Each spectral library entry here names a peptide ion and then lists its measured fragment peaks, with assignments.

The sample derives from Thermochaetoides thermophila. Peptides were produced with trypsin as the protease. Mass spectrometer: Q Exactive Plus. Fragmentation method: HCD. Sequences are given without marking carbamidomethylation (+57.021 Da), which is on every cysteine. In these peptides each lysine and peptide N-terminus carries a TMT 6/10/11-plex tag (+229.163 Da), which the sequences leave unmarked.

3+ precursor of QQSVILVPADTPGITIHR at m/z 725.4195
110.071 1 H immonium
141.102 6 int PA-CO
155.081 1 int PG
169.097 7 int PA
173.467 4
175.119 8 y1
185.165 1
227.175 2 int IL
230.170 4 whole tag
248.180 2
278.157 8
284.123 15 int PAD
287.163 3
295.151 2 y2-NH3
312.177 3 y2
322.699 2
327.691 11
336.697 8
340.149 1
357.176 2
358.228 3 b1
367.160 4
376.275 1
385.171 10 int PADT
393.239 10
397.236 6 y7++
425.261 2 y3
449.781 1
486.286 4 b2
526.309 7 y4
555.308 6 b3-H2O
573.318 14 b3
580.313 3 y11-H2O++
589.319 10 y11++
639.399 2 y5
644.392 5 a4
654.377 4 b4-H2O
671.385 3
672.387 71 b4
696.414 8 y6
757.478 3 a5
776.443 4 y7-NH3
784.470 5
785.471 100 b5
793.467 56 y7
850.489 5
870.560 4 a6
877.498 2
894.515 30 y8
897.555 3
898.555 75 b6
969.627 2 a7
992.523 2 y9-NH3
997.623 28 b7
1003.519 3
1009.541 17 y9
1021.534 1
1080.579 11 y10
1133.604 4
1159.621 4 y11-H2O
1160.612 5 y11-NH3
1177.630 85 y11
1276.697 4 y12
1389.777 1 y13
Probability correct: 0.99

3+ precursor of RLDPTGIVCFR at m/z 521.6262
105.498 1
110.071 2
120.080 2 F immonium
136.075 2
142.086 1
158.092 1 y1-NH3
173.466 3
175.118 3 y1
193.639 2 b1++
230.170 2 whole tag
231.133 2
236.183 2
248.180 2
258.694 2
271.702 15
305.160 1 y2-NH3
307.193 5
307.694 100 b3++
341.218 1
365.238 1
369.212 1 int PTGI
376.274 2
400.275 1
447.312 1
465.190 1 y3-NH3
472.301 1
477.799 1
482.216 2 y3
482.327 1 b2-NH3
491.797 3 b7++
513.330 2
517.365 1
541.332 2 b8++
565.332 1
572.830 2
581.285 5 y4
584.319 1
586.828 2
597.354 5 b3-NH3
614.380 2 b3
621.351 1 b9++
629.374 4
629.673 2
643.371 4
644.345 1
704.373 1
704.877 2
751.390 5 y6
852.433 2 y7
858.484 1
905.462 2
931.482 2 y8-H2O
932.468 3 y8-NH3
949.490 53 y8
Probability correct: 0.99

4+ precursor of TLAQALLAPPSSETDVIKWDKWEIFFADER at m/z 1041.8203
116.912 4
116.949 4
120.080 3 F immonium
173.462 4
173.471 9
175.118 10 y1
230.169 10 whole tag
248.180 3
304.160 62 y2
322.201 17
331.217 5 b1
357.720 34
376.274 4
414.262 21
444.300 8 b2
470.804 7
515.337 15 b3
643.396 31 b4
713.433 4
714.288 8
714.433 100 b5
784.362 3 y6
785.420 13 y10++
799.521 3 a6
814.119 4 y15+++
814.456 7 y15+++ iso1
827.518 92 b6
897.442 5 y7
940.601 51 b7
1011.638 71 b8
1019.530 16 y21+++
1032.536 3
1045.872 7
1046.206 16
1051.555 5
1051.879 90 y22+++
1075.562 8 y23+++
1114.596 5 y13++
1129.595 3
1171.141 4 y14++
1220.673 9 y15++
1239.182 5
1278.184 4 y16++
1287.717 4 b28+++
1288.038 11
1328.705 7 y17++
1336.723 5
1377.713 4
1393.743 5
1425.741 14
1437.247 6
1461.764 3
1480.263 4 y20++
1480.761 9 y20++ iso1
1498.756 8
1512.746 3
1520.286 4 y21-NH3++
1528.790 23 y21++
1568.807 6 y22-NH3++
1576.810 4
1577.315 35 y22++
1584.798 4
1612.840 6 y23++
1613.332 14 y23++ iso1
Probability correct: 0.99

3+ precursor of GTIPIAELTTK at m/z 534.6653
102.055 5 E immonium
173.092 2 int AE-CO
183.149 4 int IP-CO
185.092 2
187.144 2 int TI-CO
197.128 2 int TI-H2O
201.087 12 int AE
211.144 3 int IP
215.138 6 int TI
225.123 2 int EL-H2O
230.170 8 whole tag
243.133 1 int EL
258.670 1
271.678 3
282.181 4 int PIA
289.689 1 y3++
299.190 1
299.691 36
314.170 1 int IAE
326.170 2
328.219 2
337.224 2 y4-H2O++
342.235 2
356.233 8
375.272 1
376.275 36 y1
383.735 2
388.238 10 b2
391.751 12
411.222 4 int PIAE
433.296 1
456.273 2
457.298 2
459.312 2 y2-H2O
473.328 8 a3
476.319 2
477.322 58 y2
483.312 2 b3-H2O
500.320 4
501.322 100 b3
516.334 1
542.349 9
560.359 4 y3-H2O
563.338 2
577.368 3
578.370 85 y3
588.355 3
598.375 4 b4
673.444 5 y4-H2O
683.465 9 a5
691.454 19 y4
710.459 2
711.459 48 b5
754.502 3 a6
782.496 31 b6
802.487 5 y5-H2O
820.497 8 y5
855.513 1
873.523 4 y6-H2O
883.544 5 a7
891.534 7 y6
910.538 1
911.539 43 b7
1024.621 1 b8
Probability correct: 0.99

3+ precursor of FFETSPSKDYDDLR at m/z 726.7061
120.080 3 F immonium
173.149 3
173.463 7
173.473 4
175.118 18 y1
230.169 32 whole tag
247.196 4
248.180 5
271.175 3 y2-NH3
274.187 9
288.202 100 y2
343.254 3
349.242 4 a1
376.274 9
377.237 14 b1
401.269 8
403.228 13 y3
524.305 6 b2
527.223 9
618.833 3
653.347 11 b3
681.318 17 y5
691.376 4
692.391 4
698.404 3
705.381 21
712.375 3
713.456 3
718.373 17
720.707 4 precursor-H2O+++
721.380 4
749.401 20 b9++
754.394 8 b4
763.390 5 y11++
810.386 3
817.425 3
830.935 3 b10++
841.426 10 b5
888.446 19 b11++
901.439 10 y13++
915.476 3
926.549 7
936.954 4 b12-H2O++
945.460 10
945.959 97 b12++
952.911 7
974.977 5
975.478 7
1001.990 3
1002.488 7
1010.484 3
1010.992 24
1011.496 33
1050.494 8
1052.503 17
1108.623 4
1137.523 3
1146.601 4
1238.575 3
1298.648 4
1340.665 3
1341.665 3
1733.782 3
1735.795 3
Probability correct: 0.99